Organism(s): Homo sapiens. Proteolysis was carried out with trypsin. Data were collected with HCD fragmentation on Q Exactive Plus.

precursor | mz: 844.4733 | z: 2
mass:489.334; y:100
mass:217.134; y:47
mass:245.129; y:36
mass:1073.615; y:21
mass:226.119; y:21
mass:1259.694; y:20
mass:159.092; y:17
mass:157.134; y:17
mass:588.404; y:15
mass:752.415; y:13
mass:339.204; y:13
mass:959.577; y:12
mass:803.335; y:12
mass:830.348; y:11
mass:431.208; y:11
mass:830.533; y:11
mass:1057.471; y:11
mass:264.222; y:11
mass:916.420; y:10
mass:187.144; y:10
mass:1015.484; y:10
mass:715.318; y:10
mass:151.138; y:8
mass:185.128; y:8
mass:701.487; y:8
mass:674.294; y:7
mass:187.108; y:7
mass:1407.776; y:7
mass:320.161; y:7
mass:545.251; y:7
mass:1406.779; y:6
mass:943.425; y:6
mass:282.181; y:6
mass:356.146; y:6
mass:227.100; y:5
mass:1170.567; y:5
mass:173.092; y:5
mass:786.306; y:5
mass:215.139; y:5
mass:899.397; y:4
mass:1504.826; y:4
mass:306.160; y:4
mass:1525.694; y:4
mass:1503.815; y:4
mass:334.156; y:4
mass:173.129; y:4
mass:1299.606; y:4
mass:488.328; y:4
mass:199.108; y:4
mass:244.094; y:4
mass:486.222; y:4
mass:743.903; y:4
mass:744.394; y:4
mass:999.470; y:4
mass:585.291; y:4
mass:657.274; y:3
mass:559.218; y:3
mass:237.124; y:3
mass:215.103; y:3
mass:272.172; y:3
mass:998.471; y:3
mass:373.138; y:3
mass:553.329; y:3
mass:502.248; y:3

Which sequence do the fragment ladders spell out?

From precursor m/z 844.4733 and charge 2+, the neutral mass comes to 1686.932 Da.

y ladder from the C-terminus, baseline water + proton = 19.018:
y1 151.138: +132.120 = K(+4.03)
y2 264.222: +113.084 = L/I
y4 489.334: +225.112 = a gap that fits P + Q (order open)
y5 588.404: +99.070 = V
y6 701.487: +113.083 = L/I
y7 830.533: +129.046 = E
y8 959.577: +129.044 = E
y9 1073.615: +114.038 = N
y10 1259.694: +186.079 = W
y11 1406.779: +147.085 = F
y12 1503.815: +97.036 = P
MH+ exceeds the last y ion by 184.12, corresponding to a gap that fits A + L/I (order open)

We read the b series from the N-terminus, starting from a proton (1.007):
b2 185.128: +184.121 = a gap that fits A + L/I (order open)
b3 282.181: +97.053 = P

Reading, N- to C-terminus: (184.121 Da)PFWNEELV(225.112 Da)LK(+4) (unresolved stretches are given as masses). L is written for L/I.

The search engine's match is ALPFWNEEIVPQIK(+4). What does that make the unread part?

184.121 Da is AL, whose residues add up to 184.121.
225.112 Da is PQ, whose residues add up to 225.111.
Calculated mass 1686.928 Da; observed 1686.932 Da.

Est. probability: 0.99
Fragment annotation: 489.334: y4, 217.134: int. PF-CO, 245.129: int. PF, 1073.615: y9, 226.119: int. PQ, 1259.694: y10, 159.092: imm W, 157.134: a2, 588.404: y5, 752.415: y12 2+, 339.204: int. PQI, 959.577: y8, 803.335: int. PFWNEE, 431.208: int. PFW, 830.533: y7, 264.222: y2, 151.138: y1, 185.128: b2, 701.487: y6, 674.294: int. PFWNE, 1407.776: y11 iso1, 545.251: int. PFWN, 1406.779: y11, 282.181: b3, 1504.826: y12 iso1, 306.160: int. FW-CO, 1503.815: y12, 334.156: int. FW, 244.094: int. NE, 486.222: int. NEEI, 743.903: y12-NH3 2+, 559.218: int. WNEE, 373.138: int. NEE